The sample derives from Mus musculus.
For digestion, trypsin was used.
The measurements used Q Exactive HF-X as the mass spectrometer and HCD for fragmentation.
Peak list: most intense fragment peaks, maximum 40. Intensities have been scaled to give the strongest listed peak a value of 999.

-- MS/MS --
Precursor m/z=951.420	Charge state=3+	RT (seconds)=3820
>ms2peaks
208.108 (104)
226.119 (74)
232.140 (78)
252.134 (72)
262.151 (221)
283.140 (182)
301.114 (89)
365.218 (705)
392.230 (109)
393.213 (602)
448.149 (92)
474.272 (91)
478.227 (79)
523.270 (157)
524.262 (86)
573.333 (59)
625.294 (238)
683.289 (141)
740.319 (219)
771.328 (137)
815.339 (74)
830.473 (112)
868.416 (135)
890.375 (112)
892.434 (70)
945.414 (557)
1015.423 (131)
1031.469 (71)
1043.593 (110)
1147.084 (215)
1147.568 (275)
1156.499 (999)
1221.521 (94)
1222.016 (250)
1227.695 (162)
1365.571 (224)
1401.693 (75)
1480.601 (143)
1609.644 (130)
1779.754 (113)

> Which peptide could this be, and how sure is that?
  QPAIMPGQSYGLEDGSCSYKDFSESR - 99%

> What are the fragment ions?
208.108  b2-H2O
226.119  b2
262.151  y2
283.140  int PGQ
392.230  b4-H2O
393.213  b4-NH3
478.227  y4
523.270  b5-H2O
625.294  y5
683.289  y12++
740.319  y6
868.416  y7
890.375  y16++
892.434  b9-H2O
945.414  precursor-H2O+++
1015.423  y18++
1031.469  y8
1156.499  y21++
1221.521  y10
1222.016  y22++
1365.571  y12
1480.601  y13
1609.644  y14
1779.754  y16

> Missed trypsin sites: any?
After K20; 1 in total.

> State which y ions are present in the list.
y2, y4, y5, y6, y7, y8, y10, y12, y13, y14, y16, y18, y21 and y22.

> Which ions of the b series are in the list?
b2.